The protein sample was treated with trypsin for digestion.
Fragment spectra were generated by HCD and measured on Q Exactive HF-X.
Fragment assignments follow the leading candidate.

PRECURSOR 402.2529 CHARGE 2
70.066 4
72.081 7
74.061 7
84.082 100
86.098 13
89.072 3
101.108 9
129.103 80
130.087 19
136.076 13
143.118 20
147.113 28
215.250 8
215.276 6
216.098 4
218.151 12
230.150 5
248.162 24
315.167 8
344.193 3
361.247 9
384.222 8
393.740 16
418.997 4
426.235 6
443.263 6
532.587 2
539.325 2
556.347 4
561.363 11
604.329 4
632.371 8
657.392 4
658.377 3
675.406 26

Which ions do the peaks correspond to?
72.081 imm V
74.061 imm T
84.082 imm K-NH3
86.098 imm L/I
101.108 a_1
129.103 y_1-H2O
130.087 y_1-NH3
147.113 y_1
230.150 y_2-H2O
248.162 y_2
315.167 internal NTV
344.193 b_3
361.247 y_3
393.740 precursor-NH3^2
426.235 b_4-NH3
443.263 b_4
539.325 b_5-NH3
556.347 b_5
561.363 y_5
657.392 b_6
658.377 y_6-NH3
675.406 y_6

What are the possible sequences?
KNTVITK, probability 0.99

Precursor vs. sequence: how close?
Compared with the calculated m/z (402.2529), the error amounts to 0.0 ppm.

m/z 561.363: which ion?
Peak m/z 561.363 -> y_5: the last 5 residues (TVITK), charge 1+.

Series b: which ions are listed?
b3, b4, b5 and b6.

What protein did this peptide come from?
60S ribosomal protein L38 (PF3D7_1130100, Q8II62), residues 34 to 40.